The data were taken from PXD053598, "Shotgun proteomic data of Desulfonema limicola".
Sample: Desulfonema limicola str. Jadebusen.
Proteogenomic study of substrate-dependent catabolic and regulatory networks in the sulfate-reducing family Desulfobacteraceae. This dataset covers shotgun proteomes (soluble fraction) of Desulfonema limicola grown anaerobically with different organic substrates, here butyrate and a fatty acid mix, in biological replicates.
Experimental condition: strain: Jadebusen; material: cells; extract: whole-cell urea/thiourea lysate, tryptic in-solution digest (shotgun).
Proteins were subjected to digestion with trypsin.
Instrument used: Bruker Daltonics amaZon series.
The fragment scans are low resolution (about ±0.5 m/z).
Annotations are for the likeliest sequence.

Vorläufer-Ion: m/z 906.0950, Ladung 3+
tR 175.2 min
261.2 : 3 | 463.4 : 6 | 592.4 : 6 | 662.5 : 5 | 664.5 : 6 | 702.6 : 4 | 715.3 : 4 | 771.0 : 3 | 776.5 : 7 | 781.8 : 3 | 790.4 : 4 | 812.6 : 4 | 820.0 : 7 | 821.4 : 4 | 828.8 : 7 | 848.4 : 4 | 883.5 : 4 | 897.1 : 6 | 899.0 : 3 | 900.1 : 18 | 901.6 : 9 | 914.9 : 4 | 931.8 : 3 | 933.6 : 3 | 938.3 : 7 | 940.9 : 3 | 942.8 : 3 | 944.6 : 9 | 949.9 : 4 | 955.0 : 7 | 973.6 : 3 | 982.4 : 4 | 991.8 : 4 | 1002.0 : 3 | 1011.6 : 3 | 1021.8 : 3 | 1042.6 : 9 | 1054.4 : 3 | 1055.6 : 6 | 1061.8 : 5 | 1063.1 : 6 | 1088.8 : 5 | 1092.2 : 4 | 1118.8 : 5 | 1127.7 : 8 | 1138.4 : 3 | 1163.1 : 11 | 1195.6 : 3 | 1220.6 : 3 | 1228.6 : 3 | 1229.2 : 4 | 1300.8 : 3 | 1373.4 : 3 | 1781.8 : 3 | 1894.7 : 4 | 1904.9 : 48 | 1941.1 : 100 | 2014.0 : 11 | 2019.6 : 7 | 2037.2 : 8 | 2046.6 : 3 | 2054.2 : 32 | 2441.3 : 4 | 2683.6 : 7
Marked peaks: {"261.2": "y2", "463.4": "y4", "592.4": "y5", "776.5": "y7", "702.6": "y13++", "1904.9": "y18", "1088.8": "y21++", "1138.4": "y22++", "812.6": "b8", "1941.1": "b19", "2054.2": "b20", "1063.1": "b21++", "1127.7": "b22++", "1163.1": "b23++", "1042.6": "y10-H2O", "820.0": "b16-H2O++", "2037.2": "b20-NH3", "1118.8": "b22-H2O++", "900.1": "parent-H2O+++"}
Putative peptide: EIAQVGTISANNDETIGNIIAEAMNK
Reliability: 90%
Chemical formula: C113H190N32O43S
Calculated mass: 2715.3385 Da
Precursor error: -27.7 ppm
Bonds covered: 10 of 25
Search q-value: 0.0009
Protein: Chaperonin GroEL (groL, A0A975BD65)
Protein positions: 142-167
Organism: Desulfonema limicola
Precursor neutral mass: 2715.263 Da